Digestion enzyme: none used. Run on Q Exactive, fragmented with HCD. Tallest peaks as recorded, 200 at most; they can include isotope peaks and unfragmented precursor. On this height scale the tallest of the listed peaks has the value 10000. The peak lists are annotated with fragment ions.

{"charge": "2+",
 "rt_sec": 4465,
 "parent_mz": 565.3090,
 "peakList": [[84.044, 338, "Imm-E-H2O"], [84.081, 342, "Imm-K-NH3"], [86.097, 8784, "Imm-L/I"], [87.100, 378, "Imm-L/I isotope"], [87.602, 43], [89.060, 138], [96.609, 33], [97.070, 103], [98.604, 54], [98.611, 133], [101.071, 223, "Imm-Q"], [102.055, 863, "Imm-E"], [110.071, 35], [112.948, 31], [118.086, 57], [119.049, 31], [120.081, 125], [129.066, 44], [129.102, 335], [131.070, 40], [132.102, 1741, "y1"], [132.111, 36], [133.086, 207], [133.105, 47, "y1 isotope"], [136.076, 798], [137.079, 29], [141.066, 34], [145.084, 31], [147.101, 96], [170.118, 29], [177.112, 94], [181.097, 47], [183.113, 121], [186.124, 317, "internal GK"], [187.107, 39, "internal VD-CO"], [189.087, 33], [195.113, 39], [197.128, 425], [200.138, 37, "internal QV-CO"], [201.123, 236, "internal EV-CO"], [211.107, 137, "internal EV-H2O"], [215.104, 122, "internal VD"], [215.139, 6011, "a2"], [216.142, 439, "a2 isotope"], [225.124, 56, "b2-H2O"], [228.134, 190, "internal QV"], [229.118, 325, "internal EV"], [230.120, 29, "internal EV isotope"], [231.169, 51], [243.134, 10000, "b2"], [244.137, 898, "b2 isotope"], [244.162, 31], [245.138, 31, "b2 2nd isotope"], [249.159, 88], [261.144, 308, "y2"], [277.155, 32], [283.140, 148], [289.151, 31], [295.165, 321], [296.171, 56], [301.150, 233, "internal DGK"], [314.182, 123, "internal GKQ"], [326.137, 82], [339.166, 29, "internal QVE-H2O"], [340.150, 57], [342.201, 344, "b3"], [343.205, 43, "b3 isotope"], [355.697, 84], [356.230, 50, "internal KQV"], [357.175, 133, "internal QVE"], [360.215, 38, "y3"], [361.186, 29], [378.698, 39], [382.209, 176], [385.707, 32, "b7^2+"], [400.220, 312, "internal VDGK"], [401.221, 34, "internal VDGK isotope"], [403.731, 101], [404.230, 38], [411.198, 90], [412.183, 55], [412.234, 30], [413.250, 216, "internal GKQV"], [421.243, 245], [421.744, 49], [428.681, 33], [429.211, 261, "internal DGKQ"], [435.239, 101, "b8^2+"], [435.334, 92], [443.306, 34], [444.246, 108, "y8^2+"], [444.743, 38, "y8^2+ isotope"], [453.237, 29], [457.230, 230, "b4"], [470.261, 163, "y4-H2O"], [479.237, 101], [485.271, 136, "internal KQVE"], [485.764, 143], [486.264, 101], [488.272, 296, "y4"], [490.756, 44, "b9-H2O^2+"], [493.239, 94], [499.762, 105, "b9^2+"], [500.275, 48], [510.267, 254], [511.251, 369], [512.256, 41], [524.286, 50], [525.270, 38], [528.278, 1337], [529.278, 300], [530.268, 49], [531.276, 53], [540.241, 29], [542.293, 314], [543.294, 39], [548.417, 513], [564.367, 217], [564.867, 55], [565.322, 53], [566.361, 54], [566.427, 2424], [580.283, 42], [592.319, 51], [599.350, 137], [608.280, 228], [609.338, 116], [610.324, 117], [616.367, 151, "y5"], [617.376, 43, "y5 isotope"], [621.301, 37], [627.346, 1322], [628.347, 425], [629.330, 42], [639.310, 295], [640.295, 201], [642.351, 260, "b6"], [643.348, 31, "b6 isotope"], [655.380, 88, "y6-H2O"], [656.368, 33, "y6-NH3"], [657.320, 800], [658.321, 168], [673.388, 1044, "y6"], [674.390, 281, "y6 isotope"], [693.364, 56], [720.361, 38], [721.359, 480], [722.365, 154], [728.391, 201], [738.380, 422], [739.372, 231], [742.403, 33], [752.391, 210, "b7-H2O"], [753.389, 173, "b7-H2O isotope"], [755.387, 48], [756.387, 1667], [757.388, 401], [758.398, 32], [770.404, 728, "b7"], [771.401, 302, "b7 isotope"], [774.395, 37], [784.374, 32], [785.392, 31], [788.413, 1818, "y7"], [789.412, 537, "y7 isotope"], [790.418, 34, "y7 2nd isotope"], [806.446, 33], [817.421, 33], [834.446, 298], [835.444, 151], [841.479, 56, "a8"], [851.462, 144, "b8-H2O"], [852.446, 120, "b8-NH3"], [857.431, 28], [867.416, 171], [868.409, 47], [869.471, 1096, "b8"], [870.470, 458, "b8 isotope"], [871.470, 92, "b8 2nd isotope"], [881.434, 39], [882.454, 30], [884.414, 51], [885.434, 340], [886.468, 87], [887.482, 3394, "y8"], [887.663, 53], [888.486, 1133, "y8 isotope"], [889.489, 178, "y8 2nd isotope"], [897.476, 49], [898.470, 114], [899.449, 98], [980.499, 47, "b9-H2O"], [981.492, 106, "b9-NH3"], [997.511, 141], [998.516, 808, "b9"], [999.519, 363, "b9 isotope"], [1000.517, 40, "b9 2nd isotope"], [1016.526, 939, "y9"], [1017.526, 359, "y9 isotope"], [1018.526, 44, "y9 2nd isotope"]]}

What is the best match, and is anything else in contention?
IEVDGKQVEL
P(correct): 99%

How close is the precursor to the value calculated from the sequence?
By calculation the m/z is 565.3086, which means an error of +0.7 ppm.

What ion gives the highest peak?
The signal at m/z 243.134 corresponds to b2, namely the first 2 residues (IE), charge 1+.

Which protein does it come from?
Transforming protein RhoA (RHOA, P61586), residues 46 to 55 (not unique: other genes encoding it, 2).